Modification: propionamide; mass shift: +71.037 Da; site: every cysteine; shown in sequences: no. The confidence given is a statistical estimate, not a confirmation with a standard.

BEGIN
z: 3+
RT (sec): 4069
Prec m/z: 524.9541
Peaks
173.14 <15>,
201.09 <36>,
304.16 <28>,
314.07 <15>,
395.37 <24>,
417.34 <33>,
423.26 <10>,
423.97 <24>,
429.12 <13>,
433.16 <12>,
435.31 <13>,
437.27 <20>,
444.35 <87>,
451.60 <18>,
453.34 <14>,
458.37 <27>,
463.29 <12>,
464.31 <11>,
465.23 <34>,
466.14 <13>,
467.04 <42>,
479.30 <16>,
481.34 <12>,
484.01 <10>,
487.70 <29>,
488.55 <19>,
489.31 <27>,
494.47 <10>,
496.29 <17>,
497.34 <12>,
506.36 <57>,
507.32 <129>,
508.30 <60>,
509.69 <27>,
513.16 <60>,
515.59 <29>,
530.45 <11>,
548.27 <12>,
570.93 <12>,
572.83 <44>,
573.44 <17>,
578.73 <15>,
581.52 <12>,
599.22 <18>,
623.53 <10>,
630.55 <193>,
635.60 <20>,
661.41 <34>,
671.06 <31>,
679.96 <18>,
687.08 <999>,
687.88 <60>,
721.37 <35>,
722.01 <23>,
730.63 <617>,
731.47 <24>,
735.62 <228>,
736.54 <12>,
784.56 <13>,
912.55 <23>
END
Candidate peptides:
  LSLDELLKLDEER (99%)
PTMs: none; Theoretical neutral mass: 1571.8407 Da; Precursor mass error: -0.1 ppm; Bond coverage: 7 of 12; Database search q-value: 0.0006
Fragment assignments: 201.09 = b2, 304.16 = y2, 395.37 = y6(2+), 458.37 = y11(3+), 572.83 = y9(2+), 630.55 = y10(2+), 661.41 = y5, 687.08 = y11(2+), 721.37 = y12-H2O(2+), 730.63 = y12(2+), 912.55 = b8

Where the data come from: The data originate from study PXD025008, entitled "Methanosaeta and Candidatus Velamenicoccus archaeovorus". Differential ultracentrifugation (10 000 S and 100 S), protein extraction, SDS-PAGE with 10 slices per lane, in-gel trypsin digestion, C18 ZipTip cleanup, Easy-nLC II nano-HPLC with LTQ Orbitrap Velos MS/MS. Sample details: run type: fraction series; organism: Methanosaeta and Candidatus Velamenicoccus archaeovorus (enrichment culture); material: cells; medium: methanogenic medium with limonene as carbon source; fraction: gel slice 02. Digestion enzyme: trypsin. The peptide ions were fragmented by CID; the mass spectrometer was LTQ Orbitrap Velos. Fragment m/z values are accurate only to about 0.5.